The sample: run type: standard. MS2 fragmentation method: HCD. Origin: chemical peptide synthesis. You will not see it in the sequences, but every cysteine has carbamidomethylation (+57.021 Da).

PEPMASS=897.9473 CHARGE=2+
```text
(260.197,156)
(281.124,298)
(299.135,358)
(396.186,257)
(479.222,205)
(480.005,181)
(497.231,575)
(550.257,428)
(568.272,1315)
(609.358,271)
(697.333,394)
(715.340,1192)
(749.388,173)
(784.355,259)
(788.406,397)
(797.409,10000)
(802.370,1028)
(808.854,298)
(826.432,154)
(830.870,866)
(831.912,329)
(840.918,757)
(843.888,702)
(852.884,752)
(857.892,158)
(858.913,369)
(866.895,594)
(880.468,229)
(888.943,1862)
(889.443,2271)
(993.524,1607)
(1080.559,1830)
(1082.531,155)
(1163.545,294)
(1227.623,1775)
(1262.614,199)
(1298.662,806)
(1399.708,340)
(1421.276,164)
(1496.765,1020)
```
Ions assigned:
260.20	y2
281.12	b4-H2O
299.14	b4
396.19	b5
479.22	b6-H2O
497.23	b6
550.26	b7-H2O
568.27	b7
609.36	y5
697.33	b8-H2O
715.34	b8
784.36	b9-H2O
788.41	y15-H2O++
797.41	y15++
802.37	b9
831.91	y16-H2O++
840.92	y16++
888.94	prec-H2O++
889.44	prec-NH3++
993.52	y9
1080.56	y10
1227.62	y11
1298.66	y12
1399.71	y13
1496.77	y14
Possible identities:
1) GGSPPTAFSPASETTFLK	0.99
Mods: none
Monoisotopic mass: 1793.8836 Da
Precursor mass error: -2.0 ppm
Intensity explained: 85%
Bond coverage: 10 of 17
Neutral mass: 1793.880 Da
Order not shown by the fragments: P10-E13, T14-F16, L17-K18